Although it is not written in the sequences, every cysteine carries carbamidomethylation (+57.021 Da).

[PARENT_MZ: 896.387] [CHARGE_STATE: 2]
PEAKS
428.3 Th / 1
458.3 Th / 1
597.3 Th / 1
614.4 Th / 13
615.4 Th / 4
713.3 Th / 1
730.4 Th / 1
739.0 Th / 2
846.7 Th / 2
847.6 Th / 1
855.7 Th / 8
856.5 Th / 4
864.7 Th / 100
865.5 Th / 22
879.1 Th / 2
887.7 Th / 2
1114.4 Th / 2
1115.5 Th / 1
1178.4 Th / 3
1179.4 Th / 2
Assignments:
614.4 y5
615.4 y5 iso1
1178.4 b13
1179.4 b13 iso1
887.7 parent-H2O^2+
428.3 y3
Sequence: GGSNGGSNVGM(ox)EDGERPR (60%)
Observed mass: 1790.759 Da

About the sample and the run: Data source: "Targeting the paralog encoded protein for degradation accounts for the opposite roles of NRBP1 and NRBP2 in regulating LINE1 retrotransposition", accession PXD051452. Material from Homo sapiens was analysed. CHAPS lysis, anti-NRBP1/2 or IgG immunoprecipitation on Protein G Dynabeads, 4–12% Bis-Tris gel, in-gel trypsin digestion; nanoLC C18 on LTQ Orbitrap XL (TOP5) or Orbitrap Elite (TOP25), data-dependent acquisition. Sample details: strain: MCF-7; material: cells; extract: immunoprecipitate, in-gel trypsin digest. enzyme=trypsin. Fragment masses are of low resolution, good to about 0.5 m/z.